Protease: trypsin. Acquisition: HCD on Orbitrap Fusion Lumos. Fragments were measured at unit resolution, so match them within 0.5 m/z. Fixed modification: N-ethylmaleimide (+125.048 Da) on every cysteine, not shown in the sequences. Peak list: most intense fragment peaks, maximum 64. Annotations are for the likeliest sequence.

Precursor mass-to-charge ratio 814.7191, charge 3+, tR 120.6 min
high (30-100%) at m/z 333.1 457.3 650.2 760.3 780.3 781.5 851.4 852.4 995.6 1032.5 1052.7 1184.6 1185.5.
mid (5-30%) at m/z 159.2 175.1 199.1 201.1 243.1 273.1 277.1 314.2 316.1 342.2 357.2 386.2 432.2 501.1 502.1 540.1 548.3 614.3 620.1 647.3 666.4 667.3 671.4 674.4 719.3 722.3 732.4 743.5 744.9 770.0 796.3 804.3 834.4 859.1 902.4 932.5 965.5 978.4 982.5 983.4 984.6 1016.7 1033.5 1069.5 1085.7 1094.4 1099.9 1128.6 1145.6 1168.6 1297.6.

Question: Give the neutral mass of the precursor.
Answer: That works out to 2441.135 Da: (m/z − 1.00728) × 3.

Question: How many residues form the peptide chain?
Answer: 22 residues long.

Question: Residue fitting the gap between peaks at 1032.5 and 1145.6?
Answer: The gap equals 113.1 and corresponds to leucine or isoleucine (L/I), which has a residue mass of 113.1.

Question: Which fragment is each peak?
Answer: y1 +R 175.1 | y3 +GT 333.1 | y4 +V 432.2 | y6 +SF 666.4 | y7 +N 780.3 | y8 +A 851.4 | y9 +M 982.5 | y10 +S 1069.5 | y11 +D 1184.6 | y12 +I 1297.6 | y14++ +QL 770.0 | b2 +LC 342.2 | b3 +D 457.3 | b6 +FGV 760.3 | b9 +SGQ 1032.5 | b10 +L 1145.6 | b14++ 796.3 | b17++ +ANS 932.5 | y8-NH3 834.4 | y19-H2O++ 984.6 | y6 13C 667.3 | y8 13C 852.4 | y9 13C 983.4 | b9 13C 1033.5 | y11 13C 1185.5

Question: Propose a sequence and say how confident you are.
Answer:
  LCDFGVSGQLIDSMANSFVGTR: 99%